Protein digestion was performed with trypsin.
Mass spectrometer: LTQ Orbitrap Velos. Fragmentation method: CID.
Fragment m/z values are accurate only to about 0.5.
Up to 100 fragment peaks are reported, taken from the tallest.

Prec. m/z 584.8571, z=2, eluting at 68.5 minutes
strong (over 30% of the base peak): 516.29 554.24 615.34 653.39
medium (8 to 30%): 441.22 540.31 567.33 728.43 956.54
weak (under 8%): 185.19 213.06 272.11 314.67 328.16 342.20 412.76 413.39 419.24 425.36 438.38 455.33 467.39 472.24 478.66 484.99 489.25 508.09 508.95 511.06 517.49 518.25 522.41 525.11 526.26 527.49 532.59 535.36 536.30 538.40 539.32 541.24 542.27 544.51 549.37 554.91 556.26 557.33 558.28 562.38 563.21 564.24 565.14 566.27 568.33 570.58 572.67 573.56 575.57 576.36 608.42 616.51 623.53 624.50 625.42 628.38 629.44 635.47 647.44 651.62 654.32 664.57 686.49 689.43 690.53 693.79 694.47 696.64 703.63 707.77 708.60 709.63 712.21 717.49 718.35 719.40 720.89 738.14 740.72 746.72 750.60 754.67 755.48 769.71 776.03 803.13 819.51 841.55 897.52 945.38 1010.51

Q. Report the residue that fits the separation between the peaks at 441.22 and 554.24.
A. Measured gap 113.02 versus residue mass 113.08: a match to leucine or isoleucine (L/I).

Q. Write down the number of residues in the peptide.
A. Number of residues: 10.

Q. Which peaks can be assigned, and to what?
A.
272.11 y2
419.24 y3
516.29 y4
615.34 y5
728.43 y6
841.55 y7
956.54 y8
213.06 b2
328.16 b3
441.22 b4
554.24 b5
653.39 b6
897.52 b8
635.47 b6-H2O
413.39 a4
625.42 a6
616.51 y5 13C
654.32 b6 13C

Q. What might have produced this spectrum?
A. VIDLLVPFPR
Match confidence: 99%

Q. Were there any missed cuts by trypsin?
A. Count: 0.

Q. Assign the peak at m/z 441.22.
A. The peak at m/z 441.22 is assigned to b4, which represents the first 4 residues (VIDL), charge 1+.

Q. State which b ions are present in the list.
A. b2, b3, b4, b5, b6 and b8.

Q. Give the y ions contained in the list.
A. y2, y3, y4, y5, y6, y7 and y8.